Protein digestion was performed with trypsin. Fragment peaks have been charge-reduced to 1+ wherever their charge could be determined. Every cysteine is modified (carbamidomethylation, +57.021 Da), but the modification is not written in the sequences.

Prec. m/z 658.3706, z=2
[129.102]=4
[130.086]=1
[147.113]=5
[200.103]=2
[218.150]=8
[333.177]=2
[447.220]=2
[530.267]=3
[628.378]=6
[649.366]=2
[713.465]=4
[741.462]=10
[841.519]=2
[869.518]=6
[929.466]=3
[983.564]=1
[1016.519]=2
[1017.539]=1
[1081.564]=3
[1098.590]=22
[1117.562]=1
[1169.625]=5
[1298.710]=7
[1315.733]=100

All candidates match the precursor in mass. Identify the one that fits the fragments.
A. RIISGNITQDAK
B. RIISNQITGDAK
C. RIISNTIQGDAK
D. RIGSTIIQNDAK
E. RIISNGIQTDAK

D; RIGSTIIQNDAK. Counting the matched b and y ions gives 6 for A, 6 for B, 6 for C, 10 for D and 6 for E.

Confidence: 99%
Matched peaks: 129.102 = y1-H2O, 130.086 = y1-NH3, 147.113 = y1, 218.150 = y2, 333.177 = y3, 447.220 = y4, 628.378 = b6, 649.366 = precursor-H2O++, 713.465 = a7, 741.462 = b7, 869.518 = b8, 983.564 = b9, 1081.564 = b10-NH3, 1098.590 = b10, 1169.625 = b11, 1315.733 = precursor